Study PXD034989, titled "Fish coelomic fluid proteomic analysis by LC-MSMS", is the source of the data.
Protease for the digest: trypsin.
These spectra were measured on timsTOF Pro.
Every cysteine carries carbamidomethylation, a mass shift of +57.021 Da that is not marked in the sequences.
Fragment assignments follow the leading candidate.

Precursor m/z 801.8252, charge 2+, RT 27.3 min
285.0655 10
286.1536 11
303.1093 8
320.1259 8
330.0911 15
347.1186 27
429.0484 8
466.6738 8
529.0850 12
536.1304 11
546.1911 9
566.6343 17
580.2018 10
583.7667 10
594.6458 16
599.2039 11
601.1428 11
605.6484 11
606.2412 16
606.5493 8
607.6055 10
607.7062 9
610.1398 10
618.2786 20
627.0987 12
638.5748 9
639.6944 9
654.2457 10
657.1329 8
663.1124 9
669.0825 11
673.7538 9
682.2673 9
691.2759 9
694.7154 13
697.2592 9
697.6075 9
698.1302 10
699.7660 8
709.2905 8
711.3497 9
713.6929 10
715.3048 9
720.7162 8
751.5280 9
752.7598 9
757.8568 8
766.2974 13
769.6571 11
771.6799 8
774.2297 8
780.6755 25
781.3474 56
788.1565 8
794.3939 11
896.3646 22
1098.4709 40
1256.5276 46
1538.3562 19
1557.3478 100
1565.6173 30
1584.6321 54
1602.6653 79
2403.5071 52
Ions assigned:
m/z 618.2786: y_5
m/z 781.3474: y_6 +Y
m/z 896.3646: y_7 +D
m/z 1098.4709: y_9 +TT
m/z 1256.5276: y_11 +GT
m/z 347.1186: b_2 +WC
m/z 606.2412: b_5 +GTT
m/z 286.1536: y_2-NH3
Rank 1: WCGTTTDYDAEQR (prob. 0.99)
Mods: only the fixed ones | Elemental formula: C66H95N19O26S | Calculated mass: 1601.6416 Da | Explained intensity: 22% | Backbone bonds with an ion: 6 of 12 | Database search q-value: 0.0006 | Observed mass: 1601.636 Da